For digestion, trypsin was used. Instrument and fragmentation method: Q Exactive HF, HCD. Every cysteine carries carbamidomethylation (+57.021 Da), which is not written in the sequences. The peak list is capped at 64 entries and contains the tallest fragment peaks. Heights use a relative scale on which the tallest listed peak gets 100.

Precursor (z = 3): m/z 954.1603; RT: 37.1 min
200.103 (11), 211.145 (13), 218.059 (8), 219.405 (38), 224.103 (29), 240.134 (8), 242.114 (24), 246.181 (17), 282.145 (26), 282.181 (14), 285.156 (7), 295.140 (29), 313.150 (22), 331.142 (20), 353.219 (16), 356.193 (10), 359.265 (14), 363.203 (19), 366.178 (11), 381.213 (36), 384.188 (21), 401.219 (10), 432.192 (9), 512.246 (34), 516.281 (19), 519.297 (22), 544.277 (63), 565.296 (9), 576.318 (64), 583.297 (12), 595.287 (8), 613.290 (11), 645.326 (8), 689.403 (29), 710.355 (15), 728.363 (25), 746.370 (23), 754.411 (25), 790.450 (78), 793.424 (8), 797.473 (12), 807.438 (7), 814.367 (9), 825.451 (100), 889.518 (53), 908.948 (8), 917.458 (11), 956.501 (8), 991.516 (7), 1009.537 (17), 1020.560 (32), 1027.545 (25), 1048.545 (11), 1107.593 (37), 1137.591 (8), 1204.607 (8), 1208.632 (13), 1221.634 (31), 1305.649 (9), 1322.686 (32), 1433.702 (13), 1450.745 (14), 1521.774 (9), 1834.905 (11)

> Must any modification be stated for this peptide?
Modifications to report: none.

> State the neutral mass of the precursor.
2859.459 Da [(m/z − 1.00728) × 3].

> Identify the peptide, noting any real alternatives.
TTPPSVYPLAPGSAAQTNSMVTLGCLVK
Certainty: confident

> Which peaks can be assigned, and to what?
200.103  int(AQ)
211.145  int(PL)
218.059  int(GC)
224.103  int(PGS-H2O)
242.114  int(PGS)
246.181  y2
282.145  b3-H2O
282.181  int(PLA)
313.150  int(APGS)
331.142  int(LGC)
359.265  y3
381.213  int(PPSV)
384.188  int(PGSAA)
432.192  int(NSMV)
512.246  int(PGSAAQ)
519.297  y4
544.277  int(PPSVY)
565.296  b6-H2O
576.318  y5
689.403  y6
728.363  b7-H2O
746.370  b7
790.450  y7
889.518  y8
908.948  y18-NH3^2+
917.458  y18^2+
956.501  b9
1020.560  y9
1027.545  b10
1107.593  y10
1204.607  y11-NH3
1221.634  y11
1305.649  y12-NH3
1322.686  y12
1433.702  y13-NH3
1450.745  y13
1521.774  y14

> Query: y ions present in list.
y2, y3, y4, y5, y6, y7, y8, y9, y10, y11, y12, y13, y14 and y18.